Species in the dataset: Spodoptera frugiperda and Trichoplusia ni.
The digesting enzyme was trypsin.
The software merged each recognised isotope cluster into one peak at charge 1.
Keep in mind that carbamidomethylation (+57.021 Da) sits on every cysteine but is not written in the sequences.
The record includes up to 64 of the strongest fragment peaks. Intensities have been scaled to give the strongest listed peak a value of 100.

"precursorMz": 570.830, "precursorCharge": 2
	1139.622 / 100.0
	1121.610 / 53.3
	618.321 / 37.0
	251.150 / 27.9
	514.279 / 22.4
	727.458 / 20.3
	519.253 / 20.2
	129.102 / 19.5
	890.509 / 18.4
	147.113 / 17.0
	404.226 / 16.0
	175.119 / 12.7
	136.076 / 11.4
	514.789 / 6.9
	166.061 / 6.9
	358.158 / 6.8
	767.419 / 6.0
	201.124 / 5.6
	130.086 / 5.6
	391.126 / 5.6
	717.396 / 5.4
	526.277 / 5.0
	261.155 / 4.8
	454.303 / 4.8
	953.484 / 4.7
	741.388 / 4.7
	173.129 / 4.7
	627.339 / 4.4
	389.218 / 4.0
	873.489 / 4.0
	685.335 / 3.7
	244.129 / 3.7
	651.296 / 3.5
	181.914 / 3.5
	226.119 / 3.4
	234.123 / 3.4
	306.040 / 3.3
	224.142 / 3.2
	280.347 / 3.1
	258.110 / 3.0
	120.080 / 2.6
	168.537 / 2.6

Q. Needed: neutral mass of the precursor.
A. Multiplying (m/z − 1.00728) by 2 gives a neutral mass of 1139.645 Da.

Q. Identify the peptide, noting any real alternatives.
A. LHQFLQINK
Probability correct: 99%
Close rivals: n/a

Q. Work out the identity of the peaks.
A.
- 147.113: y1
- 261.155: y2
- 890.509: y7
- 251.150: b2
- 526.277: b4
- 767.419: b6
- 129.102: y1-H2O
- 130.086: y1-NH3
- 244.129: y2-NH3
- 873.489: y7-NH3
- 389.218: int QFL
- 120.080: Imm-F

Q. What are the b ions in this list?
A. b2, b4 and b6.

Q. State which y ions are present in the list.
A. y1, y2 and y7.

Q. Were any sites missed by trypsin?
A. None present.

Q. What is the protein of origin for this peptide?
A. RNA helicase (LOC118270231, A0A9R0DV37, Spodoptera frugiperda), residues 175 to 183; the same sequence is also encoded elsewhere (other genes: 3).